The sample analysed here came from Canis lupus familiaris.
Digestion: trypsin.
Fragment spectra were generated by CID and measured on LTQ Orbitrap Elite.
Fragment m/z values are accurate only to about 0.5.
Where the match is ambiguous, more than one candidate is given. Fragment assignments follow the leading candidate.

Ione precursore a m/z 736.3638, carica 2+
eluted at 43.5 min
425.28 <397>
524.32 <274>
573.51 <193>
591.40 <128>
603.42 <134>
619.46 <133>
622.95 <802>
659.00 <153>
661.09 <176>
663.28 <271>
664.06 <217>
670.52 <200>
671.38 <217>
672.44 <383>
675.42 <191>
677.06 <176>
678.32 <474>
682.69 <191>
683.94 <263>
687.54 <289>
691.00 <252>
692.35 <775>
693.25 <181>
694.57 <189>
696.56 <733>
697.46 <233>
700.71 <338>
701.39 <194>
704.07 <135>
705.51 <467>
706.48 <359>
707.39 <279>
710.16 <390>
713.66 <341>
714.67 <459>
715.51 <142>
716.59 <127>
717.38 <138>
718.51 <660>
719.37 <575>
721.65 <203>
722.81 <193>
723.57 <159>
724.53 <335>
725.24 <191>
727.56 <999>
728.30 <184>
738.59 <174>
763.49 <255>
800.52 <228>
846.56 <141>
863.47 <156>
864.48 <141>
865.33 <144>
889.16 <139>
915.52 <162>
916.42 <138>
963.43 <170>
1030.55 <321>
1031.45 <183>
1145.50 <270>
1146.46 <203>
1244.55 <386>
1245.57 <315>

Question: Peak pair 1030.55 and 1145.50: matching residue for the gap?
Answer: The difference is 114.95, which corresponds to aspartate (D), residue mass 115.03.

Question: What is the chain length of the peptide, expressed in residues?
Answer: The peptide has 12 residues.

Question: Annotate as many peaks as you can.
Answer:
  425.28 y3
  524.32 y4
  573.51 y9^2
  622.95 y10^2
  671.38 y5
  727.56 p-18^2
  800.52 y6
  915.52 y7
  1030.55 y8
  1031.45 y8 isotope
  1145.50 y9
  1146.46 y9 isotope
  1244.55 y10
  1245.57 y10 isotope

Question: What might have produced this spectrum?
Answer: VQVDDDEFVHLR
Confidence: very strong, 99%

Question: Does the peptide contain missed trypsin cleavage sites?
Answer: Zero missed sites.

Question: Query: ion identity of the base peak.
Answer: For m/z 727.56, the assignment is p-18^2: the whole peptide after loss of water.

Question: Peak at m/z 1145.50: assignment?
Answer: The peak at m/z 1145.50 is the ion y9, which here means the last 9 residues (DDDEFVHLR), charge 1+.

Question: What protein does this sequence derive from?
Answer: Cystatin B (CSTB, A0A8C0PP51), residues 57 to 68.